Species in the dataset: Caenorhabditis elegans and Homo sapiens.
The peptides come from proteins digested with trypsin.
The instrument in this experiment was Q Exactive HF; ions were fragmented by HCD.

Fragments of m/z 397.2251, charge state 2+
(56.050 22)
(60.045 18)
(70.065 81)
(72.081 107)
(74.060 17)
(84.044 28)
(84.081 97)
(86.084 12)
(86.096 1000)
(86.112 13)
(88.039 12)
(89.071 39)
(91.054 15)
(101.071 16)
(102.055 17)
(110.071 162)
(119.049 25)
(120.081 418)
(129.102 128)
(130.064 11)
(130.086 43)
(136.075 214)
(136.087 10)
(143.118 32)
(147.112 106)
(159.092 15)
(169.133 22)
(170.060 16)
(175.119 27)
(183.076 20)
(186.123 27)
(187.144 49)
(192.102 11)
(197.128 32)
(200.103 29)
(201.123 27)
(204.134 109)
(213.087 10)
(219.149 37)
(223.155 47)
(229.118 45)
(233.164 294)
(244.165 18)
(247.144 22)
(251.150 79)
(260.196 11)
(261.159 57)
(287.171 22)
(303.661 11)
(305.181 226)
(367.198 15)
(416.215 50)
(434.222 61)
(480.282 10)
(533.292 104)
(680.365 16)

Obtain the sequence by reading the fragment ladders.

Since the precursor at m/z 397.2251 has charge 2+, its neutral mass is 792.436 Da.

y series | from C-terminus | start H2O + H+ (19.018):
y1 147.112: +128.094 = K
y2 204.134: +57.022 = G
y3 305.181: +101.047 = T
y4 434.222: +129.041 = E
y5 533.292: +99.070 = V
y6 680.365: +147.073 = F
The gap from the last y ion to the whole peptide (MH+) is 113.08, which corresponds to L/I

Answer: the peptide is LFVETGK, with calculated mass 792.438 Da. Telling L from I takes more than these masses.

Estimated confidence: 99%
Peak identities: 72.081 = immonium V | 74.060 = immonium T | 84.044 = immonium E-H2O | 84.081 = immonium K-NH3 | 86.096 = immonium L/I | 102.055 = immonium E | 120.081 = immonium F | 129.102 = y1-H2O | 130.086 = y1-NH3 | 147.112 = y1 | 186.123 = y2-H2O | 201.123 = internal-VE-CO | 204.134 = y2 | 219.149 = internal-FV-CO | 229.118 = internal-VE | 233.164 = a2 | 247.144 = internal-FV | 261.159 = b2 | 287.171 = y3-H2O | 305.181 = y3 | 416.215 = y4-H2O | 434.222 = y4 | 533.292 = y5 | 680.365 = y6